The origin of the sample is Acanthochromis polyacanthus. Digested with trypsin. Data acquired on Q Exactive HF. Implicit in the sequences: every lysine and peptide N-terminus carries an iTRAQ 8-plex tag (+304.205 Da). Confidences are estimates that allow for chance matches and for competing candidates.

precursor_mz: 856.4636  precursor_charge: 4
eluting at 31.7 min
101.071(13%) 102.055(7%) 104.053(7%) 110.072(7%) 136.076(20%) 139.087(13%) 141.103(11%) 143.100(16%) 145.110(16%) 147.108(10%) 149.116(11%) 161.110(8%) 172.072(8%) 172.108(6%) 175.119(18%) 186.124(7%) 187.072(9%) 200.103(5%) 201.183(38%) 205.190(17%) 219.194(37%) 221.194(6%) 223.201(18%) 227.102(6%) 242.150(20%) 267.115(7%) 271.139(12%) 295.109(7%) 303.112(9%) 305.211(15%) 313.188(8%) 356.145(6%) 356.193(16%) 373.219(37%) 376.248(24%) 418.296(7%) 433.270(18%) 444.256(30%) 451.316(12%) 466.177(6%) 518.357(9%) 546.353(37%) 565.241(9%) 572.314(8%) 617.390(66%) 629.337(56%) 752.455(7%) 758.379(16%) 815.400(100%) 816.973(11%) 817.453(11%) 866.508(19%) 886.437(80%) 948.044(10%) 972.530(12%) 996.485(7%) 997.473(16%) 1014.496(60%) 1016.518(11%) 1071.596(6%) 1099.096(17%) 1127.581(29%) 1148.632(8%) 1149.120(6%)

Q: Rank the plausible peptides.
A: AGIAPEEVKEVYMGNVLQAGEGQAPTR (confidence 0.99)

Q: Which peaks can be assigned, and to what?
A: y8 (815.400), y9 (886.437), b4 (617.390), y10 (1014.496), y6 (629.337), b3 (546.353), y3 (373.219), y4 (444.256), y11 (1127.581), b1 (376.248), internal-LQ (242.150), Imm-Y (136.076), b11 2+ (866.508), y1 (175.119), b2 (433.270), b15 2+ (1099.096), y7 (758.379), y3-NH3 (356.193), y10-NH3 (997.473), whole tag (305.211), Imm-Q (101.071), b7 (972.530), internal-GNV (271.139), b10 2+ (816.973), b12 2+ (948.044), a3 (518.357), internal-MGN (303.112), internal-GE (187.072), y5 (572.314), b16 2+ (1148.632), internal-LQA (313.188), internal-GN (172.072), internal-YM-CO (267.115), y10-H2O (996.485), Imm-M (104.053), internal-YM (295.109), b9 2+ (752.455), Imm-E (102.055), b8 (1071.596), internal-PE (227.102), internal-PEE (356.145), internal-YMGN (466.177), internal-QA-CO (172.108), internal-QA (200.103)

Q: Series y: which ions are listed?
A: y1, y3, y4, y5, y6, y7, y8, y9, y10 and y11.

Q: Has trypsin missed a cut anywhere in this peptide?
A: The count is 1, after K9.

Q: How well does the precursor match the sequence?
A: Using the theoretical m/z of 856.4604, one obtains an error of +3.7 ppm.